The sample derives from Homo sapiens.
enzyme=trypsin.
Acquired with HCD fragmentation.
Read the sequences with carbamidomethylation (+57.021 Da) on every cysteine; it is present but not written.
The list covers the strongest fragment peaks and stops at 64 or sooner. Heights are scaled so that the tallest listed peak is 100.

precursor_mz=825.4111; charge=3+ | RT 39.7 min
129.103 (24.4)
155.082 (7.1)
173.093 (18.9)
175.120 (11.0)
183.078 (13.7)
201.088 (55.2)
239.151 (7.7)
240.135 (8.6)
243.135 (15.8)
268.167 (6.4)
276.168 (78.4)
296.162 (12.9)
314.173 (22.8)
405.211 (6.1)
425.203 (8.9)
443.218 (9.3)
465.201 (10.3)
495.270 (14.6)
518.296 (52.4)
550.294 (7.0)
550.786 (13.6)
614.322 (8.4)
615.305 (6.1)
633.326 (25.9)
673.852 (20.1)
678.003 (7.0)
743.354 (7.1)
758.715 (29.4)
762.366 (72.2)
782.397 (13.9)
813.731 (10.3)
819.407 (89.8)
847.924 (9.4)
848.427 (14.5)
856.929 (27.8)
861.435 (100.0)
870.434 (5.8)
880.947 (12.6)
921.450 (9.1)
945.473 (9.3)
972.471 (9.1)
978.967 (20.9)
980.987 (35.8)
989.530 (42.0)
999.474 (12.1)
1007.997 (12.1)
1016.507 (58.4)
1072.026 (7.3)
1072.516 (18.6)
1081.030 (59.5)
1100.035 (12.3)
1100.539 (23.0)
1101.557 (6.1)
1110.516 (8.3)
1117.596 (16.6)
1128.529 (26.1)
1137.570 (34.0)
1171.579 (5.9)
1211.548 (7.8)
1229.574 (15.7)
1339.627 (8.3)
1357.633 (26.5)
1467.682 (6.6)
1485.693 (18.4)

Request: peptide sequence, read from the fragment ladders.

With a charge of 3+, the precursor at m/z 825.4111 amounts to 2473.211 Da as a neutral molecule.

Take water plus a proton (19.018) as the start and read the y series from the C-terminus:
y1 175.120: +156.102 = R
y2 276.168: +101.048 = T
y3 405.211: +129.043 = E
y4 518.296: +113.085 = L/I
y5 633.326: +115.030 = D
y6 762.366: +129.040 = maybe E
y7 861.435: +99.069 = V
y8 989.530: +128.095 = K
y9 1117.596: +128.066 = Q
Step from the last y ion to MH+: 1356.62 = unidentified residues

The b ions, taken from the N-terminus, build up from a proton (1.007):
b2 201.088: +200.081 = maybe A + E; order not shown
b3 314.173: +113.085 = L/I
b4 443.218: +129.045 = E
b(n) 870.434: +427.216 = unidentified residues
b(n) 999.474: +129.040 = E
b(n) 1128.529: +129.055 = E
b(n) 1229.574: +101.045 = T
b(n) 1357.633: +128.059 = Q
b(n) 1485.693: +128.060 = Q

Partial sequence: <gap 200.081>LE<gap 427.216>EETQQKV<gap 129.040>DLETR. Read L as L or I.

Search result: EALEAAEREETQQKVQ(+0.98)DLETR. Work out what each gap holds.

200.081 = EA (calculated 200.080)
427.216 = AAER (calculated 427.218)
129.040 = Q(+0.98) (calculated 129.043)
The whole peptide comes to 2473.193 Da, against 2473.211 measured.

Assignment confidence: near certain, 99%
What each peak is: a2 (173.093); y1 (175.120); b2-H2O (183.078); b2 (201.088); internal-LE (243.135); y2 (276.168); b3-H2O (296.162); b3 (314.173); y3 (405.211); b4-H2O (425.203); b4 (443.218); y8++ (495.270); y4 (518.296); y9-H2O++ (550.294); y9-NH3++ (550.786); y10-H2O++ (614.322); y5 (633.326); y11++ (673.852); b13++ (743.354); y19+++ (758.715); y6 (762.366); y20+++ (782.397); p-H2O+++ (819.407); b15-H2O++ (847.924); b15-NH3++ (848.427); b15++ (856.929); y7 (861.435); b8 (870.434); y14++ (880.947); b16++ (921.450); y15++ (945.473); y16-NH3++ (972.471); b17++ (978.967); y16++ (980.987); y8 (989.530); b9 (999.474); y17-NH3++ (1007.997); y17++ (1016.507); y18-H2O++ (1072.026); y18-NH3++ (1072.516); y18++ (1081.030); b19++ (1100.035); b19++ M+1 (1100.539); b10-H2O (1110.516); y9 (1117.596); b10 (1128.529); y19++ (1137.570); b11-H2O (1211.548); b11 (1229.574); b12-H2O (1339.627); b12 (1357.633); b13-H2O (1467.682); b13 (1485.693)